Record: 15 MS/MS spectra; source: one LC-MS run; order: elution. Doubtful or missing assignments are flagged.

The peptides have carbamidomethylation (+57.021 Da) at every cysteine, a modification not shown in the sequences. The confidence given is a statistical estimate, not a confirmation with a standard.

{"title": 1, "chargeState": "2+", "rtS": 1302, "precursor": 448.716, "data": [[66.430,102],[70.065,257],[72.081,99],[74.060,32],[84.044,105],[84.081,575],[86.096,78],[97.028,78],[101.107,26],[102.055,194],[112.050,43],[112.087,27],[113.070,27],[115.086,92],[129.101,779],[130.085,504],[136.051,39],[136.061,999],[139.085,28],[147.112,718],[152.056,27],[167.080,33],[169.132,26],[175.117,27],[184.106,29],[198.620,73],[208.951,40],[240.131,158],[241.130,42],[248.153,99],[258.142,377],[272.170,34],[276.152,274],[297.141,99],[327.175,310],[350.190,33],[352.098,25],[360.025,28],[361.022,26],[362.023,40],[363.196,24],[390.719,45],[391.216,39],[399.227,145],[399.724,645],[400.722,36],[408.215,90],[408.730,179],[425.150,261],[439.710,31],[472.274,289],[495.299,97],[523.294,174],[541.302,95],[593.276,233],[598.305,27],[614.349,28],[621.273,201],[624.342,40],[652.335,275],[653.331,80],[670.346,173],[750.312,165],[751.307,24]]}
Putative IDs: {"TRS[Phospho]PVEK": "fairly confident"}
Modified residues: phosphorylation on S3
Bond coverage: 3 of 6
Neutral mass: 895.417 Da
Assigned peaks:
ion	m/z
y1-18	129.101
y1	147.112
precursor-98^2+	399.724
imm. K-17	84.081
y1-17	130.085
y2-18	258.142
b3-98	327.175
y4	472.274
b6-98	652.335
y2	276.152
b3	425.150
imm. P	70.065
a5	593.276
b5	621.273
imm. E	102.055
b5-98	523.294
b6	750.312
imm. E-18	84.044
imm. V	72.081
y5-98	541.302
b2-17	241.130
a1	74.060
precursor-18^2+	439.710
imm. R-17	112.087
imm. K	101.107

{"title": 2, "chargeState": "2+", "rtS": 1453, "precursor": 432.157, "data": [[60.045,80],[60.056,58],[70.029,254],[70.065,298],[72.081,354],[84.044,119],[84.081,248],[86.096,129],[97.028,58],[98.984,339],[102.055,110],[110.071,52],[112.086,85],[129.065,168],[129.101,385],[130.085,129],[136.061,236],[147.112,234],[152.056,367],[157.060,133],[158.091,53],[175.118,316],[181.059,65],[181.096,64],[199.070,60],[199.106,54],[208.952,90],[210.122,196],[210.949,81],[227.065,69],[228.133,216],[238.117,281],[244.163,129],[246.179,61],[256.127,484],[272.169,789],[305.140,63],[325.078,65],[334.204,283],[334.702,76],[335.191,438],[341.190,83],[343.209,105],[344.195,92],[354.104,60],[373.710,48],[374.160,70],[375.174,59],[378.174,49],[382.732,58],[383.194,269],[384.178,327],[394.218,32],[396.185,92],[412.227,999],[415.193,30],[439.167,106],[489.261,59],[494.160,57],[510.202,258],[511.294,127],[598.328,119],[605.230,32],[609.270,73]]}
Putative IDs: {"S[Phospho]SVAS[Phospho]PR": "fairly confident", "SS[Phospho]VAS[Phospho]PR": "doubtful"}
Modified residues: phosphorylation on S1 and phosphorylation on S5
Bond coverage: 5 of 6
Neutral mass: 862.299 Da
Assigned peaks for the leading candidate:
ion	m/z
y4-98	412.227
y2	272.169
b3-98	256.127
imm. V	72.081
y1	175.118
imm. P	70.065
y4	510.202
b2-98	157.060
y5-98	511.294
y6-98	598.328
y3	439.167
imm. R-17	112.086
y3-98	341.190
imm. S	60.045
y5	609.270
y5^2+	305.140
b3	354.104
b5-98	494.160
y1-17	158.091

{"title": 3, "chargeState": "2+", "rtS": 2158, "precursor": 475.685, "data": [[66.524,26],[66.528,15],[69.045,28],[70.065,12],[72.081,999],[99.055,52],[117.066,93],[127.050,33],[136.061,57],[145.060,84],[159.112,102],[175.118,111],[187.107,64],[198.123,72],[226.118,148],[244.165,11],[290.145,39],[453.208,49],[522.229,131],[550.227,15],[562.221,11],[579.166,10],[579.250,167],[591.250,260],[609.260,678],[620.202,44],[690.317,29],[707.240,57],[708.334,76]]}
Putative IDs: {"GSVSS[Phospho]YDR": "confident"}
Modified residues: phosphorylation on S5
Bond coverage: 6 of 7
Neutral mass: 949.355 Da
Assigned peaks:
ion	m/z
imm. V	72.081
y5-98	609.260
b3-18	226.118
y4-98	522.229
y1	175.118
internal SV-28	159.112
a2	117.066
b2	145.060
y6-98	708.334
internal SV	187.107
y5	707.240
y3	453.208
y4	620.202
y2	290.145
b2-18	127.050

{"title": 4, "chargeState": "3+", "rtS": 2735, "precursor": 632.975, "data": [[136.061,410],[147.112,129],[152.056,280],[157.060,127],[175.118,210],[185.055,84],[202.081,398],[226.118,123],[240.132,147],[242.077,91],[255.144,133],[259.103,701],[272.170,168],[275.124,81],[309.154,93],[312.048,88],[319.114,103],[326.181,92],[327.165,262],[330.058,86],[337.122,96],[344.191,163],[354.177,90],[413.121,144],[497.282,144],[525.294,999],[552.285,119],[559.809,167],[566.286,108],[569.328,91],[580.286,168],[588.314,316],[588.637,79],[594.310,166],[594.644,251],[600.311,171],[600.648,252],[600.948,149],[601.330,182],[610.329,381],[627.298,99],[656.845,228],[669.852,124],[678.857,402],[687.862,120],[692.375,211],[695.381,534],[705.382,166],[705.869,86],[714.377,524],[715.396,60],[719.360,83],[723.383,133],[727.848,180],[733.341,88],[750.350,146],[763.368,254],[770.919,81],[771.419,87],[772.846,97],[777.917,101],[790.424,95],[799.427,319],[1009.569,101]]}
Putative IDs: {"SNGLAHTS[Phospho]PTRPTPQPR": "fairly confident"}
Modified residues: phosphorylation on S8
Bond coverage: 10 of 16
Neutral mass: 1895.903 Da
Assigned peaks:
ion	m/z
y9^2+	525.294
b3	259.103
y6	695.381
y13-98^2+	714.377
y12-98^2+	678.857
b2	202.081
y11-98^2+	610.329
y15-98^2+	799.427
internal TPQ	327.165
y13^2+	763.368
precursor-98^3+ iso1	600.648
y1	175.118
y12^2+	727.848
precursor-98^3+	600.311
b6	580.286
y2	272.170
y10-98^2+	559.809
b8-98	750.350
y4	497.282
y2-17	255.144
internal PQ	226.118
a6	552.285
precursor-17^3+	627.298
internal TPQ-18	309.154
b3-17	242.077
b4-18	354.177
y14-98^2+ iso1	771.419
b2-17	185.055
y14-98^2+	770.919

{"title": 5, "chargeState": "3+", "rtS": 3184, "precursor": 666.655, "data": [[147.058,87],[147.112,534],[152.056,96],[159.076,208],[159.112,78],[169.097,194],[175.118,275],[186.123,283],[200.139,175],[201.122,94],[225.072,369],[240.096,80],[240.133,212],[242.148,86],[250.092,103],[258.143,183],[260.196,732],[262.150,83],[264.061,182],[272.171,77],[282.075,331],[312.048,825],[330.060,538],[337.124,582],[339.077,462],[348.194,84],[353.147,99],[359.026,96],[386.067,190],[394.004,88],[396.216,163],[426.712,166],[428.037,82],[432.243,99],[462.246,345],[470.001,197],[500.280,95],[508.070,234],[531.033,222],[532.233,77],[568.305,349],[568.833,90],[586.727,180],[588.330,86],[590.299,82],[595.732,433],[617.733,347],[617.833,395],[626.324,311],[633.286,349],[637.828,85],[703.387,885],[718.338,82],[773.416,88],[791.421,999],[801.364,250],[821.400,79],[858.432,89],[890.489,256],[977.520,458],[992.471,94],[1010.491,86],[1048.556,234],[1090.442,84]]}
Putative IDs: {"GKGGVTGS[Phospho]PEASVSGSKGDLK": "confident"}
Modified residues: phosphorylation on S8
Bond coverage: 10 of 20
Neutral mass: 1996.943 Da
Assigned peaks:
ion	m/z
y8	791.421
y2	260.196
y1	147.112
y10	977.520
b8-98	626.324
b2	186.123
y9	890.489
y11	1048.556
internal GVT-18	240.133
b2-17	169.097
internal GVT	258.143
b10-98^2+	426.712
y8^2+	396.216
y4	432.243
b6	500.280
y8-18	773.416
b12-98	1010.491
y13^2+	637.828
b12-18	1090.442

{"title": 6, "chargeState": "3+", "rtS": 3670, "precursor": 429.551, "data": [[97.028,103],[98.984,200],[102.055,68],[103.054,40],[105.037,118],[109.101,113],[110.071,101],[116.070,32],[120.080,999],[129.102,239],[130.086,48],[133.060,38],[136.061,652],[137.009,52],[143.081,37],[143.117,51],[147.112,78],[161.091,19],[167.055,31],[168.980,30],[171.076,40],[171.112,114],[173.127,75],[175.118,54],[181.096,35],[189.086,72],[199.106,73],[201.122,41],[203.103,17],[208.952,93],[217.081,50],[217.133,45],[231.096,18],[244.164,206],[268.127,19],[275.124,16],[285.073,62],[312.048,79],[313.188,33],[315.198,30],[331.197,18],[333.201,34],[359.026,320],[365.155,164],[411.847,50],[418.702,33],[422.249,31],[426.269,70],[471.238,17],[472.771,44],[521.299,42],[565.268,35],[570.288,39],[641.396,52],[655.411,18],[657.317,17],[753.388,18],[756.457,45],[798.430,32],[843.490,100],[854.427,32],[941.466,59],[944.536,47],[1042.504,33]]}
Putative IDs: {"FPTSTTKIS[Phospho]PK": "leaning", "FPTSTT[Phospho]KISPK": "doubtful"}
Neutral mass: 1285.631 Da
Assigned peaks for the leading candidate:
ion	m/z
imm. F	120.080
y1-18	129.102
y2	244.164
y8-98	843.490
y1	147.112
y4-98	426.269
y8	941.466
y1-17	130.086
y9-98	944.536
a2	217.133
y7-98	756.457
y9-98^2+	472.771
y10-98^2+	521.299
y10^2+	570.288
y3-98	313.188
y9	1042.504
y7	854.427
y8-98^2+	422.249
internal TTK	331.197
y6	753.388
y6-98	655.411
y8^2+	471.238

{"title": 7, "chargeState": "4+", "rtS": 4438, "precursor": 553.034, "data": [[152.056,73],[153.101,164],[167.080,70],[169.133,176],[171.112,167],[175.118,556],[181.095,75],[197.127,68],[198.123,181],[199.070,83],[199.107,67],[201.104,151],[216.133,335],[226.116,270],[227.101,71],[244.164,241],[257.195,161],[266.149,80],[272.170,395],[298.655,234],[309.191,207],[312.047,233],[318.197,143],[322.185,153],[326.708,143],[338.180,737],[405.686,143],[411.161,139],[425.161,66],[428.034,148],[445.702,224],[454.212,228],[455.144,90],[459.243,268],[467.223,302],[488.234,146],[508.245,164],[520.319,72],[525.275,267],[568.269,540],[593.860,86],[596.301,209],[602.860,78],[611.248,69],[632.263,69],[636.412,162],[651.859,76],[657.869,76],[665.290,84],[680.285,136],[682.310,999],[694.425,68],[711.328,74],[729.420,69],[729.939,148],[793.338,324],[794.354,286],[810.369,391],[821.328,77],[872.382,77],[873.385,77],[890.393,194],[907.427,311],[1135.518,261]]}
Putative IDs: {"KKKPTS[Phospho]PVKPMPQNTEYR": "fairly confident", "KKKPT[Phospho]SPVKPMPQNTEYR": "doubtful"}
Modified residues: phosphorylation on S6
Bond coverage: 9 of 17
Neutral mass: 2208.107 Da
Assigned peaks for the leading candidate:
ion	m/z
y5	682.310
y2	338.180
y1	175.118
y4	568.269
y6	810.369
y6-17	793.338
y7	907.427
y3	467.223
internal PQ	226.116
y9	1135.518
y7^2+	454.212
y7-17^2+	445.702
y7-17	890.393
internal PQ-28	198.123
internal PV-28	169.133
internal PT-28	171.112
b2	257.195
y6^2+	405.686
b6-98^2+	326.708
y5-17	665.290
b11-98^2+	602.860
internal PT-18	181.095
internal PV	197.127
internal PT	199.107

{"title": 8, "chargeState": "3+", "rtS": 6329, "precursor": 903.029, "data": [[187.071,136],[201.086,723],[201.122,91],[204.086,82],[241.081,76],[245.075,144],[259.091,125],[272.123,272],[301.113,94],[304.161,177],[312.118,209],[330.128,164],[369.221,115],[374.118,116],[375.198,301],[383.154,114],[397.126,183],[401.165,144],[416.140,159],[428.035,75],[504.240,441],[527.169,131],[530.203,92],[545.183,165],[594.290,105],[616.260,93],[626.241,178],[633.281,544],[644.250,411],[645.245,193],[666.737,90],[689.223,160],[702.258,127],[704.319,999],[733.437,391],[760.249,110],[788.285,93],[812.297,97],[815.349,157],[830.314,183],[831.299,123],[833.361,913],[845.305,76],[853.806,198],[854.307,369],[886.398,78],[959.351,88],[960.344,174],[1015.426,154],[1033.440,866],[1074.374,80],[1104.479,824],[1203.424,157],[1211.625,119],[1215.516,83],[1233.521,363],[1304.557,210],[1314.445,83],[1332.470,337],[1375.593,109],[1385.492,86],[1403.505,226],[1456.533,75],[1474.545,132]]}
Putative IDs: {"GGGEDEVGEEDEEAAEAEAEAEEAER": "confident"}
Modified residues: none
Bond coverage: 19 of 25
Neutral mass: 2706.065 Da
Assigned peaks:
ion	m/z
y6	704.319
y7	833.361
y9	1033.440
y10	1104.479
internal EA	201.086
y5	633.281
y4	504.240
b7	644.250
y11	1233.521
b13	1332.470
y3	375.198
internal EAA	272.123
b14	1403.505
y12	1304.557
internal EEA-18	312.118
b9	830.314
b7-18	626.241
y2	304.161
b6	545.183
internal EEA	330.128
b5	416.140
y7-18	815.349
b12	1203.424
y9-18	1015.426
internal ED	245.075
internal DEVG	401.165
internal GE	187.071
b15	1474.545
b6-18	527.169
internal EE	259.091
internal EDE	374.118
y13	1375.593
b9-18	812.297
b4	301.113
y5-17	616.260
b10	959.351
b14-18	1385.492
b13-18	1314.445
y11-18	1215.516
b11	1074.374
internal EE-18	241.081
b15-18	1456.533

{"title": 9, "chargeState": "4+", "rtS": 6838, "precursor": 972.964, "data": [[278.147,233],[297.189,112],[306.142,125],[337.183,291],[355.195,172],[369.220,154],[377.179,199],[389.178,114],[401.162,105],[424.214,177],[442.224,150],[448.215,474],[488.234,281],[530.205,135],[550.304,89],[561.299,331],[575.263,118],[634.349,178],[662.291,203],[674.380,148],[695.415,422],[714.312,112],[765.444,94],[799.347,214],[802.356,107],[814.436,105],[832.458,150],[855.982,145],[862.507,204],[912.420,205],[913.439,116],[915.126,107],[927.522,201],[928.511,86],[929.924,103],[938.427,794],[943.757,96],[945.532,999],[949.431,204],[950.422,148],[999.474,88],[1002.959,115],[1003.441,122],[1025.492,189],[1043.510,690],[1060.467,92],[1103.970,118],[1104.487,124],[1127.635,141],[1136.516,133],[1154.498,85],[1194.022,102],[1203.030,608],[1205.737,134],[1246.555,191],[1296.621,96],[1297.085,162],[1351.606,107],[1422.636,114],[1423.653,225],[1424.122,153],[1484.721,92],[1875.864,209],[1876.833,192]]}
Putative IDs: {"T[Phospho]PPKDLPTIPGVTSPTSDEPPMQASQSHLHSSPEDK": "fairly confident"}
Modified residues: phosphorylation on T1
Bond coverage: 16 of 35
Neutral mass: 3887.827 Da
Assigned peaks:
ion	m/z
b9-98	945.532
y17^2+	938.427
b9	1043.510
y22^2+	1203.030
y8-17^2+	448.215
y4	488.234
b3-98	278.147
y27^2+	1423.653
y7	799.347
y17	1875.864
b8-18	912.420
y27^3+	949.431
y6	662.291
y23^2+	1246.555
b9-18	1025.492
b6-98	634.349
internal PGVT	355.195
y24^2+	1297.085
internal PGVTS	442.224
b8-98	832.458
internal PTSDE	530.205
y10	1136.516
y20^2+	1103.970
y5	575.263
y18^2+	1002.959
y13	1422.636
b6-18	714.312
y12	1351.606
y22^3+	802.356
internal PTSD	401.162
y17-17^2+	929.924
y22-18^2+	1194.022
y19^2+	1060.467
b14	1484.721
b11-98^2+	550.304
y21^2+	1154.498

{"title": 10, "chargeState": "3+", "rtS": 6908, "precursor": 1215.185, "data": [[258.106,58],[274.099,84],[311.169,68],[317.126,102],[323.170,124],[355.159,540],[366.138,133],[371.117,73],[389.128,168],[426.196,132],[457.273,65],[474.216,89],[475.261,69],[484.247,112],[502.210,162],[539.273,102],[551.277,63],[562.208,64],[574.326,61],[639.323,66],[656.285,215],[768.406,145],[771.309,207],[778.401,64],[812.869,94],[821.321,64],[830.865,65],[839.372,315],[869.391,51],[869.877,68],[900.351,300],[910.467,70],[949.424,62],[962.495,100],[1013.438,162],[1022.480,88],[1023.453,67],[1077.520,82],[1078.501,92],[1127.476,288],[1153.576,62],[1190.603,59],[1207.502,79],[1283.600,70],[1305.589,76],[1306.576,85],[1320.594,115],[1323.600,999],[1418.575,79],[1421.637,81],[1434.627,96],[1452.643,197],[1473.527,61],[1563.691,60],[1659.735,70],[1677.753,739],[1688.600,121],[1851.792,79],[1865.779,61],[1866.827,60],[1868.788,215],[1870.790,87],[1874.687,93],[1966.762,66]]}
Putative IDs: {"YVSS[Phospho]DGTEKEEITMQGMPQEPVNIEDGDSYSK": "tentative", "YVS[Phospho]SDGTEKEEITMQGMPQEPVNIEDGDSYSK": "doubtful", "YVSSDGT[Phospho]EKEEITMQGMPQEPVNIEDGDSYSK": "doubtful"}
Neutral mass: 3642.533 Da
Assigned peaks for the leading candidate:
ion	m/z
y12	1323.600
y15	1677.753
internal PQE	355.159
y15^2+	839.372
y8	900.351
y10	1127.476
b17-98	1868.788
y6	656.285
y7	771.309
y13	1452.643
y9	1013.438
b12-98	1320.594
internal MQG	317.126
y13-18	1434.627
y12-17	1306.576
b13-98	1421.637
b11-98	1207.502
b12	1418.575
y12-18	1305.589
y15-18	1659.735
internal PVN	311.169
b17	1966.762
y15-17^2+	830.865
b8-98	821.321
internal PQEPV	551.277
b9-98	949.424
y14-17	1563.691
internal QE	258.106
b16-98^2+	869.391

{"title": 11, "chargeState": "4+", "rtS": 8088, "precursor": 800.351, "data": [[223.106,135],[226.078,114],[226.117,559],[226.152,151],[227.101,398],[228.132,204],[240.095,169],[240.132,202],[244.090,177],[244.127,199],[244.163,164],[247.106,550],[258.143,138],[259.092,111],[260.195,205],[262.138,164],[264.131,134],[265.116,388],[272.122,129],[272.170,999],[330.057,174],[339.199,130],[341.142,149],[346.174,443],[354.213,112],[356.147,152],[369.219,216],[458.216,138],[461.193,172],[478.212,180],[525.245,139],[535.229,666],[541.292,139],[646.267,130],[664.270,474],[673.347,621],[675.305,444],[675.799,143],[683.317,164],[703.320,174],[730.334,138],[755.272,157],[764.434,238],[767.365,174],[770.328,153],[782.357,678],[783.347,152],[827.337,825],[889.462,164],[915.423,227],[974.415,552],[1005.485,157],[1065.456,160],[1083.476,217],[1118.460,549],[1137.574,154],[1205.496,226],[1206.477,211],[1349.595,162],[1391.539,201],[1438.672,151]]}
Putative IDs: {"YTVPLPS[Phospho]PVQDSENLSGESGSFYEGTDDK": "leaning", "YTVPLPSPVQDSENLS[Phospho]GESGSFYEGTDDK": "doubtful", "YTVPLPSPVQDS[Phospho]ENLSGESGSFYEGTDDK": "doubtful"}
Neutral mass: 3197.375 Da
Assigned peaks for the leading candidate:
ion	m/z
y7	827.337
y5	535.229
y8	974.415
b2-18	247.106
y10	1118.460
y6	664.270
b3-18	346.174
b2	265.116
y11	1205.496
internal LSG-18	240.132
y13	1391.539
y2-18	244.127
y4	478.212
y4-17	461.193
y2	262.138
internal LSG	258.143
y6-18	646.267

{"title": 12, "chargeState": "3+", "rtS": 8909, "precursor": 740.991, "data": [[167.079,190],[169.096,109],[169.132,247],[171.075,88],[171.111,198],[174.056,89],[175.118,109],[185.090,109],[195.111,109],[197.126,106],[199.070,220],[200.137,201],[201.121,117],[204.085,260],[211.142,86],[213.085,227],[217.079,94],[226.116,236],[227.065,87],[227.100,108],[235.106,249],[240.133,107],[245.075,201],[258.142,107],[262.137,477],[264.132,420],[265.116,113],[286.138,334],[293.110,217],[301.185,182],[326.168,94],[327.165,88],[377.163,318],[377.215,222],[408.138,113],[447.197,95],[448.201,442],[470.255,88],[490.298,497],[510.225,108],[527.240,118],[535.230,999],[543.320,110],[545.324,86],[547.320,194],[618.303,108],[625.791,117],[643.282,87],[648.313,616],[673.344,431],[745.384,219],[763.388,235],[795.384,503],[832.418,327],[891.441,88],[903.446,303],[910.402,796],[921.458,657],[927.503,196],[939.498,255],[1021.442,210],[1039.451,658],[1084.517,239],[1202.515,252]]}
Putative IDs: {"S[Phospho]PPLIGSESAYEDFLSADDK": "confident"}
Modified residues: phosphorylation on S1
Bond coverage: 9 of 19
Neutral mass: 2219.951 Da
Assigned peaks:
ion	m/z
y5	535.230
y8	910.402
y9	1039.451
b10-98	921.458
y6	648.313
y7	795.384
b5-98	490.298
y2	262.137
y4	448.201
b3-98	264.132
y3	377.163
y10	1202.515
internal AY	235.106
b11-98	1084.517
b8-98	763.388
b4-98	377.215
internal SE-18	199.070
internal YE	293.110
y9-18	1021.442
internal ED	245.075
internal IG	171.111
b6-98	547.320
b2-98	167.079
internal LS	201.121
internal YE-28	265.116
internal YED	408.138
internal PP	195.111
internal IGS-18	240.133
internal IGS	258.142
y8-17^2+	447.197
internal SE	217.079
internal ED-18	227.065
internal PL	211.142

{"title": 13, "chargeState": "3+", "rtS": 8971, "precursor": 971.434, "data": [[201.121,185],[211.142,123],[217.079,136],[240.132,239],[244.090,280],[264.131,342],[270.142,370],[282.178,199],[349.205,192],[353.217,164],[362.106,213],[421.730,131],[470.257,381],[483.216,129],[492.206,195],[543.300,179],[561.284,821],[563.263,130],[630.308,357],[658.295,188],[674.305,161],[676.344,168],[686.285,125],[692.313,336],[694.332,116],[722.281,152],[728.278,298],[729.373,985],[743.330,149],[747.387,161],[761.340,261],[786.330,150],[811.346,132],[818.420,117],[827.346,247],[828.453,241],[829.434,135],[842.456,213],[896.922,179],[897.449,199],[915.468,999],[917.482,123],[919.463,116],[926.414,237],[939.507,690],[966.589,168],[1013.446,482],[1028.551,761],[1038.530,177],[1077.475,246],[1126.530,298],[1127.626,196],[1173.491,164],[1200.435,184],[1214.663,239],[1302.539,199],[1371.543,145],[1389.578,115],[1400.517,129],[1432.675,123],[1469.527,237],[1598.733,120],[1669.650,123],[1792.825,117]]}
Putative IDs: {"FTDQSLS[Phospho]PEDAESLSVLSVVS[Phospho]PDTTK": "fairly confident", "FTDQS[Phospho]LSPEDAESLSVLSVVS[Phospho]PDTTK": "doubtful"}
Modified residues: phosphorylation on S7 and phosphorylation on S21
Bond coverage: 11 of 25
Neutral mass: 2911.280 Da
Assigned peaks for the leading candidate:
ion	m/z
y9-98	915.468
y7-98	729.373
y5	561.284
y10-98	1028.551
y9	1013.446
y6-98	630.308
b6	692.313
y6	728.278
y10	1126.530
internal DQ	244.090
b7-98	761.340
y7	827.346
y8	926.414
b13-18	1469.527
b12-98	1302.539
y11-98	1127.626
b4	492.206
y3	349.205
internal SL	201.121
b10	1200.435
b11-98	1173.491
b6-18	674.305
internal TD	217.079
b12	1400.517
b15-18	1669.650
b13-98	1389.578

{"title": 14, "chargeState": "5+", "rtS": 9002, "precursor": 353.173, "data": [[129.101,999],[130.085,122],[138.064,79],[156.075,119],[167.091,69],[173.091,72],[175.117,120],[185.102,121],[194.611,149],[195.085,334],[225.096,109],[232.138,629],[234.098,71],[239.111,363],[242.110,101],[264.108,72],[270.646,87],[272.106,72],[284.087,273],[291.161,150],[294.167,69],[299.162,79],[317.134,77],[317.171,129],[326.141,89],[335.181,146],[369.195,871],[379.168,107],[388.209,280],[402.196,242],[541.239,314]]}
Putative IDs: {"HTSAKEHRHHGDHGR": "fairly confident"}
Modified residues: none
Bond coverage: 6 of 14
Neutral mass: 1760.829 Da
Assigned peaks:
ion	m/z
y3	369.195
y2	232.138
b2	239.111
internal HG	195.085
y5	541.239
y3^2+	185.102
y1	175.117
b4-18	379.168
b3	326.141
y4-17^2+	234.098
internal HG-28	167.091

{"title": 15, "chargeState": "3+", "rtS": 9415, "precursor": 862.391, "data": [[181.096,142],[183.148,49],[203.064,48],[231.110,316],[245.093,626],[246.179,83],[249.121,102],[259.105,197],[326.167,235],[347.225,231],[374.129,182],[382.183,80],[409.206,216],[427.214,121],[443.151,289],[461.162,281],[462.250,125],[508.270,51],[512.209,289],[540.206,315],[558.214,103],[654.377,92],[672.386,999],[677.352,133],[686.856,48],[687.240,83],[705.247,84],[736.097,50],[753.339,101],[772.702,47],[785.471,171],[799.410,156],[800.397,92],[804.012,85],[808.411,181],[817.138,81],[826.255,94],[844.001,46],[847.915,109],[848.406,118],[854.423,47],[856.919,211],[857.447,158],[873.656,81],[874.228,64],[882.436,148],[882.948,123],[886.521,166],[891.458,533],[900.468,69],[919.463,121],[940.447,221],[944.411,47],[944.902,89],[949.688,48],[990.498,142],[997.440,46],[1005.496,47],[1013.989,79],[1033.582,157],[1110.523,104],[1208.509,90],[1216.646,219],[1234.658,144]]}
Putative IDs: {"QFDSPMPSPFHGGS[Phospho]FTLPLDTVK": "leaning", "QFDSPMPS[Phospho]PFHGGSFTLPLDTVK": "doubtful"}
Neutral mass: 2584.151 Da
Assigned peaks for the leading candidate:
ion	m/z
y6	672.386
y17-98^2+	891.458
internal FT-18	231.110
b4-17	461.162
internal PLD	326.167
y3	347.225
y17^2+	940.447
y12-98	1216.646
b2-17	259.105
b3-17	374.129
y7	785.471
y8	886.521
y9	1033.582
y15-98^2+	799.410
y13-98^2+	677.352
y4	462.250
internal PLDT	427.214
y15^2+	848.406
b5-17	558.214
internal FT	249.121
y6-18	654.377
y2	246.179
internal PFH	382.183
internal DS	203.064
y19-98^2+	1005.496
y18-17^2+	997.440

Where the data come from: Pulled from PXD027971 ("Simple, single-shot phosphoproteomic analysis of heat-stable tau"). Species in the dataset: Macaca mulatta and Rattus norvegicus. Protein cleavage by trypsin. The spectra were recorded on Q Exactive.